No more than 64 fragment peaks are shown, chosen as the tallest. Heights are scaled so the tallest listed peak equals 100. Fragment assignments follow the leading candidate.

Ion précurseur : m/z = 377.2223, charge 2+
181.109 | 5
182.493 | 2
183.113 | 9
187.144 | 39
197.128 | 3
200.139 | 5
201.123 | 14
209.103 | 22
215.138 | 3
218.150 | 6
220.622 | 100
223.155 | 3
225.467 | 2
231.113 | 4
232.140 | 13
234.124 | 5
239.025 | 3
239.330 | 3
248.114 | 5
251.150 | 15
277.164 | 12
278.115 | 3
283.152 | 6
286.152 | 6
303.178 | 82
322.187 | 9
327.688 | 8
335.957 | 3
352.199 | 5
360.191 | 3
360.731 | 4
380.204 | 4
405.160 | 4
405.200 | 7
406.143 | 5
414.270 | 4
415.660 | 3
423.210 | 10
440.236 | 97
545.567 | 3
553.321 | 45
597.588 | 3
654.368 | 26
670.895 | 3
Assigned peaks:
mz,ion
220.622,y4^2+
440.236,y4
303.178,y3
553.321,y5
187.144,int TI-28
654.368,y6
209.103,int HA
251.150,int IH
201.123,b2
232.140,y2
277.164,y5^2+
423.210,y4-17
183.113,b2-18
322.187,int IHA
327.688,y6^2+
286.152,y3-17
352.199,int TIH
181.109,int HA-28
215.138,int TI
223.155,int IH-28
197.128,int TI-18
What it could be:
- VTIHAGR: 99%
Chemical formula: C32H56N12O9
Calculated mass: 752.4293 Da
Explained intensity: 86%
Bond coverage: 5 of 6
Protein: Shikimate dehydrogenase (NADP(+)) (aroE, Q8KBH8)
Protein positions: 176-182
Species: Chlorobaculum tepidum
Observed mass: 752.430 Da
Termini: one end was not made by the enzyme

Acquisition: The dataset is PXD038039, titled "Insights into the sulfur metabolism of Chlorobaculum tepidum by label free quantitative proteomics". Source organism: Chlorobaculum tepidum TLS. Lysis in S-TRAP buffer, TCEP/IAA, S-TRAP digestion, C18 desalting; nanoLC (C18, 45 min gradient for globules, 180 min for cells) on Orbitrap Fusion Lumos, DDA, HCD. The sample: material: whole cell lysate; time: 40 hours post incubation. Digest: trypsin. Fragmentation was done with HCD.